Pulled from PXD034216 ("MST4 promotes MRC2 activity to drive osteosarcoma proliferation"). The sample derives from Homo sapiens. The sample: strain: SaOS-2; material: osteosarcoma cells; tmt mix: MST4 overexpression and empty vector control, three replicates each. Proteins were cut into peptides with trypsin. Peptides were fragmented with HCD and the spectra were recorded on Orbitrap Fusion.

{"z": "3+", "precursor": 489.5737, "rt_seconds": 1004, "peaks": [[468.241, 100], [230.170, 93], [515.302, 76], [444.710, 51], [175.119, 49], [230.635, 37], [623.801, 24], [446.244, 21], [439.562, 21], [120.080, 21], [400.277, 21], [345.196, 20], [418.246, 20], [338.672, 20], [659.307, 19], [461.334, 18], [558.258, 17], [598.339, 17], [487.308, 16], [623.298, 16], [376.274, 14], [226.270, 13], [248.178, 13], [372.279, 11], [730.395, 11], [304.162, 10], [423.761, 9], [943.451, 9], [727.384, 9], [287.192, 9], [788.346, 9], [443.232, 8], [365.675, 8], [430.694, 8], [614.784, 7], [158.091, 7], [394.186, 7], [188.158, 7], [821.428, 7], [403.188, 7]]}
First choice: [+229.1629]-GLDM[+15.9949]ETDRER
Chance of being right: 99%
Could also be: none
Modifications: a TMT 6/10/11-plex tag on the N-terminus and oxidation on M4; Monoisotopic mass: 1465.7034 Da; Error: -2.8 ppm; Matched intensity: 63%; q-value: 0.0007; Protein's organism: Homo sapiens; Observed mass: 1465.699 Da
Marked peaks: {"468.24": "parent-64(3+)", "230.17": "whole tag", "515.30": "b3", "175.12": "y1", "230.64": "y3(2+)", "400.28": "b2", "338.67": "y5(2+)", "659.31": "y5-17", "558.26": "y4-17", "598.34": "b4-64", "487.31": "a3", "372.28": "a2", "304.16": "y2", "943.45": "b7-64", "727.38": "b5-64", "287.19": "b1", "788.35": "y6-17", "443.23": "y3-17", "158.09": "y1-17", "394.19": "y6-18(2+)"}